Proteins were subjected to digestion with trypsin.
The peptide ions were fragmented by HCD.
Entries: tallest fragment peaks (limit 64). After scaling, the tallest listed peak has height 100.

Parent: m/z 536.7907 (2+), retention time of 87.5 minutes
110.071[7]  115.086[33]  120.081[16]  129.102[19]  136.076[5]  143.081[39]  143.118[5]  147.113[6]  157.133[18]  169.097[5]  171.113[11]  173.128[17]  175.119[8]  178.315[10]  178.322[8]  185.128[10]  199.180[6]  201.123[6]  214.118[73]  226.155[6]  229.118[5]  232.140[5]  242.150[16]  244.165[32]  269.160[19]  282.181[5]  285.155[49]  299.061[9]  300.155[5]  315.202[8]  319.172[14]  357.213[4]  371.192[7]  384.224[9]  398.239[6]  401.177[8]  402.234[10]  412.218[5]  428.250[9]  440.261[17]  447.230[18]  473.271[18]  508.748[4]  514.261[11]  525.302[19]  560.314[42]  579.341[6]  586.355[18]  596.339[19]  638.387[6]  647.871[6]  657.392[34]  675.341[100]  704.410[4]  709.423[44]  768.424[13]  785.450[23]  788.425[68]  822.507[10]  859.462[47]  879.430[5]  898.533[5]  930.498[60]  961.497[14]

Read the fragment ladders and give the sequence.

Precursor m/z 536.7907 at 2+ works out to 1071.567 Da neutral mass.

Reading the y ions from the C-terminus, with water plus a proton (19.018) as the start:
y1 175.119: +156.101 = R
y2 232.140: +57.021 = G
y3 319.172: +87.032 = S
y4 447.230: +128.058 = Q
y5 560.314: +113.084 = L/I
y6 675.341: +115.027 = D
y7 788.425: +113.084 = L/I
y8 859.462: +71.037 = A
y9 930.498: +71.036 = A
From the last y ion to the whole peptide (MH+): 142.08 = maybe A + A

b ladder (N-terminus first), start = proton (1.007):
b(n) 143.081: +142.074 = maybe A + A
b(n) 214.118: +71.037 = A
b(n) 285.155: +71.037 = A
b(n) 398.239: +113.084 = L/I

Together the steps give <gap 142.074>AALDLQSGR, with each open stretch written as its mass. L is written for L/I.

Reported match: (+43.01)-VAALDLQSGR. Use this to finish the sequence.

- (+43.01)-V: calculated 142.074, observed 142.074
Its calculated mass is 1071.567 Da, and the precursor gives 1071.567.

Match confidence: 90%
Peak assignments: a1 = 115.086, b1 = 143.081, int AL-CO = 157.133, y1 = 175.119, int AL = 185.128, int LD-CO = 201.123, b2 = 214.118, int LD = 229.118, y2 = 232.140, int LQ = 242.150, b3 = 285.155, int ALD = 300.155, y3 = 319.172, int AALD = 371.192, b4 = 398.239, y4 = 447.230, y5 = 560.314, y6 = 675.341, y7 = 788.425, y8 = 859.462, y9 = 930.498